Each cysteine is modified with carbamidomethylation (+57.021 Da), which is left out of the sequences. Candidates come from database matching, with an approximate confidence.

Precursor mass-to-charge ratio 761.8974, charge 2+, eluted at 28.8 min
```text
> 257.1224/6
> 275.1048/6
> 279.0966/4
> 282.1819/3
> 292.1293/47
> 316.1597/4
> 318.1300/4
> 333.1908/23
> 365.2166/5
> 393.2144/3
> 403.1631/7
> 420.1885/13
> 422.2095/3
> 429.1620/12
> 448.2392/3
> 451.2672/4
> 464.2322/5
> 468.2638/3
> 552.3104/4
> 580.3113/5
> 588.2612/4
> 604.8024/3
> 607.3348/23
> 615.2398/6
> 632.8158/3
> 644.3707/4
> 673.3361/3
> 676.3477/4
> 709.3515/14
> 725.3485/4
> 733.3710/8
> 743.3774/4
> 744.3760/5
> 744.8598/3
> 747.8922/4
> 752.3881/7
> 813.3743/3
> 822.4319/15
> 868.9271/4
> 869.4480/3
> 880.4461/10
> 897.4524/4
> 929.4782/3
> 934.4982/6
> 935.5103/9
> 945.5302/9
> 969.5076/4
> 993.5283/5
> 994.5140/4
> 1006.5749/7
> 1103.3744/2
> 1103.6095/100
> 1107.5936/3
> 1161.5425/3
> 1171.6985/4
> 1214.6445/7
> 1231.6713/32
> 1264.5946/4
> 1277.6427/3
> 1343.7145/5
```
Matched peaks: 1103.6095 -> y9; 292.1293 -> b2; 1231.6713 -> y10; 607.3348 -> y10-H2O++; 822.4319 -> y6; 709.3515 -> y5; 420.1885 -> b3; 1214.6445 -> y10-NH3; 403.1631 -> b3-NH3; 275.1048 -> b2-NH3; 257.1224 -> int QQ; 580.3113 -> y4; 552.3104 -> y9++; 451.2672 -> y3; 282.1819 -> int PAL; 468.2638 -> y7++
Best hit: YQQPALIEEYIR
Estimated confidence: high, 99%
Modifications: none
Formula: C70H107N17O21
Error: -1.6 ppm
Share of listed intensity explained: 56%
Bonds covered: 7 of 11
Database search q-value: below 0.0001

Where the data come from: Source organism: Myxococcus xanthus. Experimental condition: material: cells; treatment: biotin 100 µM and cephalexin 35 µg/ml; time: 4 h; medium: 1% CTT liquid medium; extract: streptavidin enrichment of biotinylated proteins, on-bead tryptic digest. Enzyme: trypsin. Mass spectrometer: Orbitrap Exploris 480. Fragmentation method: HCD.